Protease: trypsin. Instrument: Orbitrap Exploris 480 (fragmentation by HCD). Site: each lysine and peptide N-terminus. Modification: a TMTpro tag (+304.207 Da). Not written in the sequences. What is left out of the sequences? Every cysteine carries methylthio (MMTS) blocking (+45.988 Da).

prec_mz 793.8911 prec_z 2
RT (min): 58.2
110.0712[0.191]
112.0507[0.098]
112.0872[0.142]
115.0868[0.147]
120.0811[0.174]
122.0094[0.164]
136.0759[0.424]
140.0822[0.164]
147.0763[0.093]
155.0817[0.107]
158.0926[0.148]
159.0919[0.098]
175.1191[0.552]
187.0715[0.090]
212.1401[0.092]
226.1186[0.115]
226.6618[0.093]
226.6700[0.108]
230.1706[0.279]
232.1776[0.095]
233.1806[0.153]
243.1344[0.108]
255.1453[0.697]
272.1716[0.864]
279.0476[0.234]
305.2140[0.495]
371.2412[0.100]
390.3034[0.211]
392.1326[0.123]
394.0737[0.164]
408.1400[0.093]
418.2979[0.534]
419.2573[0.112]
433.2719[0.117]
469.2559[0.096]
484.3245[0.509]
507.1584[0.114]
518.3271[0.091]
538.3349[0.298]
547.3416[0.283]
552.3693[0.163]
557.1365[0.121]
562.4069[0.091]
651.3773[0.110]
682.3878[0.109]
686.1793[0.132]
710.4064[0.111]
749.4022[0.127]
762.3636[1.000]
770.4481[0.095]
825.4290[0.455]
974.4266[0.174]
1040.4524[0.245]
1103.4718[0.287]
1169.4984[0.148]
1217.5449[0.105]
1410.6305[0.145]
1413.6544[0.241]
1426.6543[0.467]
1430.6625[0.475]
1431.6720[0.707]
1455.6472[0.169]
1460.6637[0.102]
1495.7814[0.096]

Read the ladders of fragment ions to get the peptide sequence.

The precursor ion (m/z 793.8911, charge 2+) has a neutral mass of 1585.768 Da.

Beginning at water plus a proton (19.018), read the y ions from the C-terminus:
y1 175.1191: +156.1013 = R
y2 272.1716: +97.0525 = P
y3 371.2412: +99.0696 = V
y4 484.3245: +113.0833 = L/I
y6 762.3636: +278.0391 = perhaps C(+45.99) + E (order unknown)
y8 1040.4524: +278.0888 = perhaps D + Y, or M + M(+15.99) (order unknown)
y9 1169.4984: +129.0460 = E
Last y -> MH+ (whole peptide): 417.28 = L/I with the terminal +304.21

b ladder, starting at 1.007 for a proton, read from the N-terminus:
b1 418.2979: +417.2906 = L/I with the terminal +304.21
b2 547.3416: +129.0437 = E
b3 710.4064: +163.0648 = Y
b4 825.4290: +115.0226 = D
b5 974.4266: +148.9976 = C(+45.99)
b6 1103.4718: +129.0452 = E

This spectrum was matched to IEYDCELVPR, which has a computed mass of 1585.780 Da. These steps cannot tell L from I.

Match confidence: 99%
Ion assignments:
762.3636 y6
272.1716 y2
255.1453 y2-NH3
175.1191 y1
418.2979 b1
484.3245 y4
305.2140 intact tag
825.4290 b4
136.0759 imm. Y
1103.4718 b6
547.3416 b2
1040.4524 y8
279.0476 CE internal
390.3034 a1
974.4266 b5
394.0737 DCE internal
158.0926 y1-NH3
1169.4984 y9
112.0872 imm. R-NH3
392.1326 CEL internal
557.1365 EYDC internal
507.1584 DCEL internal
710.4064 b3
243.1344 EL internal
371.2412 y3
408.1400 EYD internal